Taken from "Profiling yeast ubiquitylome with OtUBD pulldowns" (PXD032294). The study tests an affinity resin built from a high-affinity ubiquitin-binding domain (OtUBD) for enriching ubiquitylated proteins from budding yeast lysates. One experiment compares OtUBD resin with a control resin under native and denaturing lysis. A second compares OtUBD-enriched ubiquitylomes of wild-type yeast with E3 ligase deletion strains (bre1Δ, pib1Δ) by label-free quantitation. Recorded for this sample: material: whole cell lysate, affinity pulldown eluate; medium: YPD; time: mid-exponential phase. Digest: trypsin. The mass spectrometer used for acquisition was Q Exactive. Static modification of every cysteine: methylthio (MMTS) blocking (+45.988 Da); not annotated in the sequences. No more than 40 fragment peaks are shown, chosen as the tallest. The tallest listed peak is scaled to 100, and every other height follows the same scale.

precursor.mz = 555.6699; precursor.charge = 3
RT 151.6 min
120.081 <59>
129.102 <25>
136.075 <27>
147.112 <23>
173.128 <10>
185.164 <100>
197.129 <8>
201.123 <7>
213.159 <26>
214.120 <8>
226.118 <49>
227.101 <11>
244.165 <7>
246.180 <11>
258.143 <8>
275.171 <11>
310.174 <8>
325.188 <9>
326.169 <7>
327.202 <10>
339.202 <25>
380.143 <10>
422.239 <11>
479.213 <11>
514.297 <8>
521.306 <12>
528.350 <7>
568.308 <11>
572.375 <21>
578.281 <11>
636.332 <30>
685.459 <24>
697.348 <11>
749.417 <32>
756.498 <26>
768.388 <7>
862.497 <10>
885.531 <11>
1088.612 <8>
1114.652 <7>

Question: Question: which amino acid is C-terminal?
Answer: That is lysine (K).

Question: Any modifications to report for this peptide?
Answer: None.

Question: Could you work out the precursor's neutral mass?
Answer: Mass (neutral) 1663.988 Da, computed as (m/z − 1.00728) × 3.

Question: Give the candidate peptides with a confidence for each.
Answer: VIPQLTQEAINVIVK
P(correct): 99%

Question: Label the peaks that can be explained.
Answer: 129.102: y1-H2O; 147.112: y1; 185.164: a2; 213.159: b2; 246.180: y2; 327.202: internal-INV; 339.202: internal-IPQ; 568.308: internal-PQLTQ; 572.375: y5; 685.459: y6; 697.348: internal-PQLTQE; 756.498: y7; 885.531: y8; 1114.652: y10

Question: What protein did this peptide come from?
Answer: DNA replication licensing factor MCM3 (MCM3, P24279), residues 667 to 681.

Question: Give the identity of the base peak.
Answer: m/z 185.164 is identified as a2, representing the first 2 residues (VI), charge 1+, minus CO.

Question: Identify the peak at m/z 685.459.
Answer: The annotation at m/z 685.459 is y6, which stands for the last 6 residues (INVIVK), charge 1+.

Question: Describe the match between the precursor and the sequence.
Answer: Compared with the calculated m/z (555.6697), the error amounts to +0.4 ppm.